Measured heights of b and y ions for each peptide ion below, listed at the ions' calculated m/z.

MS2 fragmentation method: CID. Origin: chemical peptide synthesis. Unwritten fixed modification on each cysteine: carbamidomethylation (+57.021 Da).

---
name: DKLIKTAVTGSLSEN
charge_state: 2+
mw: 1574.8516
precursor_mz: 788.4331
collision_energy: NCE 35
mz: [244.129, 262.103, 349.135, 357.213, 435.276, 462.219, 470.297, 514.311, 549.251, 598.392, 606.273, 610.330, 614.369, 657.885, 666.872, 699.440, 707.321, 722.406, 730.920, 770.477, 806.389, 869.545, 877.426, 970.593, 978.474, 1027.615, 1106.569, 1114.647, 1219.653, 1227.731, 1314.763, 1332.737, 1443.805]
intensity: [7, 2, 10, 14, 1, 7, 44, 2, 6, 18, 18, 2, 9, 14, 5, 18, 69, 50, 26, 59, 14, 100, 9, 45, 17, 13, 41, 19, 20, 36, 15, 16, 1]
ion: ["b2", "y2", "y3", "b3", "b8 2+", "y4", "b4", "b10 2+", "y5", "b5", "y6", "y12 2+", "b12 2+", "b13 2+", "y13 2+", "b6", "y7", "b14 2+", "y14 2+", "b7", "y8", "b8", "y9", "b9", "y10", "b10", "y11", "b11", "y12", "b12", "b13", "y13", "b14"]

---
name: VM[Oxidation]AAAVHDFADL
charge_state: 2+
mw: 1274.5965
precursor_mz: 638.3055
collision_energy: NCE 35
mz: [247.111, 247.129, 318.148, 318.166, 348.679, 359.164, 389.185, 406.192, 444.217, 460.222, 465.234, 479.726, 479.735, 515.245, 515.254, 559.291, 572.758, 580.261, 588.771, 696.350, 717.320, 811.377, 816.389, 887.426, 958.445, 958.463, 1029.482, 1029.500, 1144.509, 1176.535]
intensity: [21, 21, 9, 9, 1, 1, 6, 1, 1, 5, 1, 10, 10, 9, 9, 8, 100, 8, 6, 4, 13, 4, 9, 13, 23, 23, 65, 65, 6, 1]
ion: ["b2", "y2", "b3", "y3", "b7 2+", "y6 2+", "b4", "b8 2+", "y8 2+", "b5", "y4", "b9 2+", "y9 2+", "b10 2+", "y10 2+", "b6", "b11 2+", "y5", "y11 2+", "b7", "y6", "b8", "y7", "y8", "b9", "y9", "b10", "y10", "b11", "y11"]

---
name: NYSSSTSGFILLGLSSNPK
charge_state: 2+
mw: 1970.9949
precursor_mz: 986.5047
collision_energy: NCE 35
mz: [278.114, 358.208, 365.146, 445.241, 452.178, 521.319, 532.273, 539.210, 623.364, 640.257, 645.357, 702.378, 717.404, 727.289, 760.920, 784.311, 804.436, 815.462, 847.952, 928.546, 929.483, 931.379, 1041.630, 1044.463, 1157.547, 1188.699, 1245.720, 1270.631, 1327.653, 1332.752, 1433.800, 1440.737, 1520.832, 1527.769, 1607.864, 1614.801, 1694.896, 1728.844, 1825.897]
intensity: [1, 5, 2, 10, 1, 2, 22, 1, 1, 1, 13, 100, 1, 3, 1, 1, 1, 49, 7, 71, 9, 8, 37, 17, 16, 14, 38, 35, 8, 36, 17, 18, 14, 11, 14, 7, 10, 16, 1]
ion: ["b2", "y3", "b3", "y4", "b4", "y10 2+", "y5", "b5", "y12 2+", "b6", "y6", "y7", "y14 2+", "b7", "y15 2+", "b8", "y16 2+", "y8", "y17 2+", "y9", "y18 2+", "b9", "y10", "b10", "b11", "y11", "y12", "b12", "b13", "y13", "y14", "b14", "y15", "b15", "y16", "b16", "y17", "b17", "b18"]

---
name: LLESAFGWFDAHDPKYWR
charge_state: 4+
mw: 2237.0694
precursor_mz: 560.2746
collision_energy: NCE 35
mz: [175.119, 181.103, 218.124, 227.175, 250.475, 334.503, 356.218, 358.182, 361.198, 375.208, 396.525, 432.722, 443.250, 445.547, 501.251, 507.574, 514.287, 524.262, 526.581, 536.770, 572.279, 575.604, 599.283, 652.357, 661.356, 671.308, 687.828, 688.660, 718.377, 745.341, 749.409, 760.857, 789.368, 862.902, 864.436, 898.421, 904.456, 939.446, 941.937, 1001.495, 1006.458, 1032.486, 1051.525, 1063.000, 1166.552, 1187.559, 1237.589, 1334.628]
intensity: [1, 1, 1, 17, 1, 1, 3, 1, 1, 100, 1, 1, 1, 3, 1, 2, 8, 8, 4, 3, 1, 6, 5, 4, 3, 4, 1, 2, 2, 45, 1, 3, 6, 4, 1, 2, 2, 1, 2, 1, 1, 1, 1, 1, 1, 1, 1, 1]
ion: ["y1", "y2 2+", "y4 3+", "b2", "y5 3+", "y7 3+", "b3", "y8 3+", "y2", "y5 2+", "y9 3+", "y6 2+", "b4", "y10 3+", "y7 2+", "y11 3+", "b5", "y3", "y12 3+", "y8 2+", "b15 3+", "y13 3+", "y14 3+", "y4", "b6", "y16 3+", "b12 2+", "b17 3+", "b7", "b13 2+", "y5", "y11 2+", "y12 2+", "y13 2+", "y6", "y14 2+", "b8", "b16 2+", "y15 2+", "y7", "y16 2+", "b17 2+", "b9", "y17 2+", "b10", "y9", "b11", "y10"]

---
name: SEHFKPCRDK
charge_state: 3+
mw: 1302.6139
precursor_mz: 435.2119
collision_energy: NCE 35
mz: [147.113, 217.082, 251.108, 262.140, 315.156, 338.166, 354.141, 363.682, 402.213, 443.697, 475.747, 501.209, 521.748, 544.277, 579.261, 608.798, 629.304, 675.324, 726.357, 803.419, 886.388, 950.488]
intensity: [7, 14, 1, 1, 4, 9, 12, 100, 6, 1, 24, 6, 4, 60, 67, 2, 3, 14, 1, 3, 1, 1]
ion: ["y1", "b2", "b4 2+", "y2", "b5 2+", "y5 2+", "b3", "b6 2+", "y6 2+", "b7 2+", "y7 2+", "b4", "b8 2+", "y8 2+", "b9 2+", "y9 2+", "b5", "y5", "b6", "y6", "b7", "y7"]